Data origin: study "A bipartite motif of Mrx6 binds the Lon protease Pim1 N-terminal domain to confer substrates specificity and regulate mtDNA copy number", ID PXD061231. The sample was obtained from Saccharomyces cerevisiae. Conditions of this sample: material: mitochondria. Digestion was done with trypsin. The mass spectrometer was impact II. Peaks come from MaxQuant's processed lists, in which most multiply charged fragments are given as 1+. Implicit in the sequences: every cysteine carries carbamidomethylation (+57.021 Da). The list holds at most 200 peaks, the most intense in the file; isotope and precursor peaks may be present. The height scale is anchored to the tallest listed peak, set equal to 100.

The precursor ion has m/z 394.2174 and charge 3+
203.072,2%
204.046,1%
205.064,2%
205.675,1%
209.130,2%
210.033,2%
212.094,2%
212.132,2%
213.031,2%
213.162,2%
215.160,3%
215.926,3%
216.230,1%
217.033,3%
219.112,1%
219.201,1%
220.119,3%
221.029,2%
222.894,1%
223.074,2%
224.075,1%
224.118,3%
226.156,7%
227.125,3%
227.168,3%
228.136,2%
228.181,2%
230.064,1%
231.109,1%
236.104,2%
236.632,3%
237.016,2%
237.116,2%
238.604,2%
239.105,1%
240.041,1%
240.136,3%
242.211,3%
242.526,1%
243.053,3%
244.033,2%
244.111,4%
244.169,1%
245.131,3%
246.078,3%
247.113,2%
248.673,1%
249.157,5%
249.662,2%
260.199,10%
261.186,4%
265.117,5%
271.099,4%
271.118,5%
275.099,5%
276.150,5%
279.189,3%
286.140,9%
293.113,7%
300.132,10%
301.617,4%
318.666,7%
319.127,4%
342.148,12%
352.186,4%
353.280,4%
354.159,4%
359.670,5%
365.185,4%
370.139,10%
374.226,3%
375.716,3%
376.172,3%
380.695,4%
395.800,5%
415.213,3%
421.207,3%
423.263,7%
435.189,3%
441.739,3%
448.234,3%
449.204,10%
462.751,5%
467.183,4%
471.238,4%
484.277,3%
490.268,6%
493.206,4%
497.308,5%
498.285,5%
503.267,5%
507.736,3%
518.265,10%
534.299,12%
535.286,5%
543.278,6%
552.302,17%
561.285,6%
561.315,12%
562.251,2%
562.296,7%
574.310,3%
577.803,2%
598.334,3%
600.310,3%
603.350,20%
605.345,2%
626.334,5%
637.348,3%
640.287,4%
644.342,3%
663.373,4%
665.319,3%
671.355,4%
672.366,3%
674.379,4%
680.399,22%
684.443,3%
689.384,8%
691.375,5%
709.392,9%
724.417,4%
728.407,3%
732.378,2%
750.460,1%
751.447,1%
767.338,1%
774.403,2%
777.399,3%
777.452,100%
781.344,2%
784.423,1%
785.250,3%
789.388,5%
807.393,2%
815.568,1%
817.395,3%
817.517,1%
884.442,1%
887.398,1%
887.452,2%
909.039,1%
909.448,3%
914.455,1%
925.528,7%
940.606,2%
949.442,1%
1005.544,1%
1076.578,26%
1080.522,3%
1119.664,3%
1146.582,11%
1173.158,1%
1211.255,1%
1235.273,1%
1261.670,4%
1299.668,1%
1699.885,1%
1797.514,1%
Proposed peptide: NAAFPKEYIK, probability 99%
Molecular formula: C56H85N13O15
Intensity explained: 27%
Bonds covered: 6 of 9
Source protein: Altered inheritance of mitochondria protein 23, mitochondrial (AIM23, P47015)
Residues the ladder does not order: N1-A2, A3-F4, I9-K10
Assignments: 212.132 y3^2; 260.199 y2; 421.207 KEY internal; 423.263 y3; 498.285 y8^2; 518.265 PKEY internal; 534.299 y4-18; 535.286 y4-17; 552.302 y4; 663.373 y5-17; 680.399 y5; 777.452 y6